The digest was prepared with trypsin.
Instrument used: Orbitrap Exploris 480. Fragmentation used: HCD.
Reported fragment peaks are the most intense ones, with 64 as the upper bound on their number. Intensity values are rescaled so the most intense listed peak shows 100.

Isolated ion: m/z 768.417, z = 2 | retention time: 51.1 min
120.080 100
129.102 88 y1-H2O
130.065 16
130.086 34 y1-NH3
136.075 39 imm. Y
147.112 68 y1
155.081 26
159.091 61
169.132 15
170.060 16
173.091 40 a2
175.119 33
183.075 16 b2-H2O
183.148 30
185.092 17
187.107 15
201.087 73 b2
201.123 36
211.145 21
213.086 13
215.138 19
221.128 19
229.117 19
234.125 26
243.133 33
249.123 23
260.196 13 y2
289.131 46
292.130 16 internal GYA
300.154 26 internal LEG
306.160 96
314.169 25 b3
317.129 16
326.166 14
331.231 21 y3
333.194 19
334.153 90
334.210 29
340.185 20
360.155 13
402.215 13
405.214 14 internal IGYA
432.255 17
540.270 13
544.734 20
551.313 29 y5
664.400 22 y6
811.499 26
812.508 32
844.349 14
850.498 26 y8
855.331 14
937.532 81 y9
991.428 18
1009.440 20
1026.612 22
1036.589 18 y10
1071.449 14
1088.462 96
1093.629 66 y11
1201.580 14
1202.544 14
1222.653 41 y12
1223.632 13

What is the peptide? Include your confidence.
{"EALEGVSSVIGYAIK": "secure"}

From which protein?
Diaminopimelate decarboxylase 1, chloroplastic (LYSA1, Q949X7), residues 111 to 125; number of other genes with the same peptide: 1.

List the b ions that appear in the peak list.
b2 and b3.

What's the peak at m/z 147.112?
That peak, m/z 147.112, is y1: the last residue (K), charge 1+.